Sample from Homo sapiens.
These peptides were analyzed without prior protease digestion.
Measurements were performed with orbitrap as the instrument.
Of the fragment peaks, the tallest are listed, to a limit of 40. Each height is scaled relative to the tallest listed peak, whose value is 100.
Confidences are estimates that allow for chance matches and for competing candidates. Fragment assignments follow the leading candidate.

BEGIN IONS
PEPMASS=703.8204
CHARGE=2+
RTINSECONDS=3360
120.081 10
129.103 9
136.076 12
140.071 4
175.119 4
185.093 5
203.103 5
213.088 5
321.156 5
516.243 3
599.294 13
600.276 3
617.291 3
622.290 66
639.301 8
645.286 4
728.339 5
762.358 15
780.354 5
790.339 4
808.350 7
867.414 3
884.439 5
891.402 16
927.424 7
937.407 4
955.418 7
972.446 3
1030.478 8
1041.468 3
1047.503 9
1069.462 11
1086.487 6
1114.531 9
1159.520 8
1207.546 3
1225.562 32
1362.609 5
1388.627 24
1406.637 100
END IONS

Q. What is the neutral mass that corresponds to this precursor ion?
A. (m/z − 1.00728) × 2 = 1405.626 Da.

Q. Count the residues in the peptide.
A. Its length is 10 residues.

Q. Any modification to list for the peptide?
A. No.

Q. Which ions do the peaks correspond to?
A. 599.294 y4, 762.358 y5, 891.402 y6, 1047.503 y7, 639.301 y9(2+), 516.243 b4, 645.286 b5, 808.350 b6, 955.418 b7, 1069.462 b8, 1225.562 b9, 321.156 y2-NH3, 1030.478 y7-NH3, 1159.520 y8-NH3, 213.088 b2-H2O, 790.339 b6-H2O, 937.407 b7-H2O, 1207.546 b9-H2O, 203.103 a2, 617.291 a5, 780.354 a6, 927.424 a7, 1041.468 a8, 1406.637 prec, 120.081 immonium F, 136.076 immonium Y

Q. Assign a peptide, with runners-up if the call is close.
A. ETEREYFNRY
Probability correct: 99%

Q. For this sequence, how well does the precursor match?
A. Taking 703.8204 as the calculated m/z, the error equals 0.0 ppm.

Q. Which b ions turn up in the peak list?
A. b4, b5, b6, b7, b8 and b9.

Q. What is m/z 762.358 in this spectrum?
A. That's y5 at m/z 762.358, in other words the last 5 residues (YFNRY), charge 1+.

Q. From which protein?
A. E3 ubiquitin-protein ligase RBBP6 (RBBP6, Q7Z6E9), residues 790 to 799.